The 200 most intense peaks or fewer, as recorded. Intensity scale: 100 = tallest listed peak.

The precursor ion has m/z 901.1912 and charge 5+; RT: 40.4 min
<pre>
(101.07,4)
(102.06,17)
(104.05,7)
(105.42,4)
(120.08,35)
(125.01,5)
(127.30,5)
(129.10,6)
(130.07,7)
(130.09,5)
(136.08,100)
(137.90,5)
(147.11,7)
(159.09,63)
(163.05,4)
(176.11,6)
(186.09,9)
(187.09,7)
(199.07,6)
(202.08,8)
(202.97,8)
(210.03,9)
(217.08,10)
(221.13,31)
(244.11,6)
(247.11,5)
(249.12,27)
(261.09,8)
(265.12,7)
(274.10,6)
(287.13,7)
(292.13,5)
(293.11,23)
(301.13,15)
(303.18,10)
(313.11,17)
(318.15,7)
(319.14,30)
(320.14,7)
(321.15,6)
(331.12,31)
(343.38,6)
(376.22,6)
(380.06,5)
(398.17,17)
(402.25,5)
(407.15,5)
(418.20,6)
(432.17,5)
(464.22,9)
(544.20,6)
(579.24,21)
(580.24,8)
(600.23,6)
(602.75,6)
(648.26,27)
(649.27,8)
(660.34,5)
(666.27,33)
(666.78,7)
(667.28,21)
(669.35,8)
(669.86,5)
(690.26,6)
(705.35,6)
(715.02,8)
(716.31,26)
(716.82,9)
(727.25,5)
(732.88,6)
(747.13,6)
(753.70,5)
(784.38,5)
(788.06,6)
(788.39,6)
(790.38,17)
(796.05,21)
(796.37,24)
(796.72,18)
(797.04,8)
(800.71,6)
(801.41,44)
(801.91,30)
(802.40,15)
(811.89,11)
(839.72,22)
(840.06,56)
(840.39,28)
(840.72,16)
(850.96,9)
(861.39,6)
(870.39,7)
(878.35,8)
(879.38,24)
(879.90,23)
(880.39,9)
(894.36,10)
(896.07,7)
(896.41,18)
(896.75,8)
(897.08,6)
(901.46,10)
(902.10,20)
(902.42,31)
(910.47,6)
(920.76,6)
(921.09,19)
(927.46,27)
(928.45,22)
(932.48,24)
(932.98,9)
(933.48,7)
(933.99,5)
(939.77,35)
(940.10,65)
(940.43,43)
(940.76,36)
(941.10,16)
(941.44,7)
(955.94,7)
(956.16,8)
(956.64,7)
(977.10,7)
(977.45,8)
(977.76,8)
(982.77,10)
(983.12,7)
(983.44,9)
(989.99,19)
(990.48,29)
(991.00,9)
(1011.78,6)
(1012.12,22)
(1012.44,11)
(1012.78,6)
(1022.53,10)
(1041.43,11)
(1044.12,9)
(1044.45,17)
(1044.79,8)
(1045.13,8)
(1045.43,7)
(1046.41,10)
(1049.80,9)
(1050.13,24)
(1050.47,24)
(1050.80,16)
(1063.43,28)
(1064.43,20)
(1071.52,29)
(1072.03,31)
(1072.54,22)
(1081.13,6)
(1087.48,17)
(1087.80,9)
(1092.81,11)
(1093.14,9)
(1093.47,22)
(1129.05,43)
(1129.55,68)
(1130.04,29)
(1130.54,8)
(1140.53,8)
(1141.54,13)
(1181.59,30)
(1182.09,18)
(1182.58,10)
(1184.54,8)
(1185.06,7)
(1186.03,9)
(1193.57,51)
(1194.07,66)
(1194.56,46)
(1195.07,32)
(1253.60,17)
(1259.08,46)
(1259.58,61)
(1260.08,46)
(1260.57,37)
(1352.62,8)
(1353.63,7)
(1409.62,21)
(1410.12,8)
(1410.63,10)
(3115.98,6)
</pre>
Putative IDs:
* FTSQDSPDGQYENSEGGWMEDYDYVHLQGKEEFEKTQK - almost certain
PTMs: none | Chemical formula: C196H277N49O72S | Monoisotopic mass: 4500.9241 Da | Error: -1.0 ppm | Source protein: Breast cancer anti-estrogen resistance protein 1 (BCAR1, P56945) | Position in protein: 643-680
Fragment annotation: 147.11 (y1) | 376.22 (y3) | 732.88 (y12 2+) | 801.41 (y13 2+) | 850.96 (y14 2+) | 932.48 (y15 2+) | 989.99 (y16 2+) | 660.34 (y16 3+) | 1071.52 (y17 2+) | 1129.05 (y18 2+) | 1193.57 (y19 2+) | 796.05 (y19 3+) | 1259.08 (y20 2+) | 839.72 (y20 3+) | 920.76 (y22 3+) | 939.77 (y23 3+) | 982.77 (y24 3+) | 1011.78 (y25 3+) | 1049.80 (y26 3+) | 1092.81 (y27 3+) | 249.12 (b2) | 579.24 (b5) | 666.27 (b6) | 878.35 (b8) | 1063.43 (b10) | 129.10 (y1-H2O) | 130.09 (y1-NH3) | 1184.54 (y19-H2O 2+) | 1185.06 (y19-NH3 2+) | 318.15 (b3-H2O) | 648.26 (b6-H2O) | 1045.43 (b10-H2O) | 1046.41 (b10-NH3) | 221.13 (a2) | 186.09 (internal-GQ) | 199.07 (internal-SE-H2O) | 202.08 (internal-NS) | 217.08 (internal-SE) | 261.09 (internal-ME) | 265.12 (internal-YE-CO) | 274.10 (internal-SEG) | 292.13 (internal-QY) | 293.11 (internal-YE) | 313.11 (internal-SQD-H2O) | 331.12 (internal-SQD) | 398.17 (internal-PDGQ) | 407.15 (internal-YEN) | 432.17 (internal-TSQD) | 101.07 (imm Q) | 102.06 (imm E) | 104.05 (imm M) | 120.08 (imm F) | 136.08 (imm Y) | 159.09 (imm W) | 580.24 (b5 13C) | 649.27 (b6-H2O 13C) | 667.28 (b6 13C) | 801.91 (y13 2+ 13C) | 840.06 (y20 3+ 13C) | 840.39 (y20 3+ 13C2) | 840.72 (y20 3+ 13C3) | 921.09 (y22 3+ 13C) | 932.98 (y15 2+ 13C) | 933.48 (y15 2+ 13C2) | 933.99 (y15 2+ 13C3) | 940.10 (y23 3+ 13C) | 940.43 (y23 3+ 13C2) | 1012.12 (y25 3+ 13C) | 1050.13 (y26 3+ 13C) | 1050.47 (y26 3+ 13C2) | 1050.80 (y26 3+ 13C3) | 1064.43 (b10 13C) | 1093.14 (y27 3+ 13C) | 1093.47 (y27 3+ 13C2) | 1129.55 (y18 2+ 13C) | 1130.04 (y18 2+ 13C2) | 1130.54 (y18 2+ 13C3) | 1194.07 (y19 2+ 13C) | 1194.56 (y19 2+ 13C2) | 1195.07 (y19 2+ 13C3) | 1259.58 (y20 2+ 13C) | 1260.08 (y20 2+ 13C2)

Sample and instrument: Sample: Homo sapiens. Sample conditions: strain: HUVEC; material: endothelial cell lysate immunoprecipitate; genotype: p130Cas 15F mutant overexpression; treatment: untreated; time: 0 min; extract: p130Cas IP; method: nanoLC-MS/MS Q Exactive, label-free DDA. Proteins were cut into peptides with trypsin. Tandem mass spectra were obtained by HCD.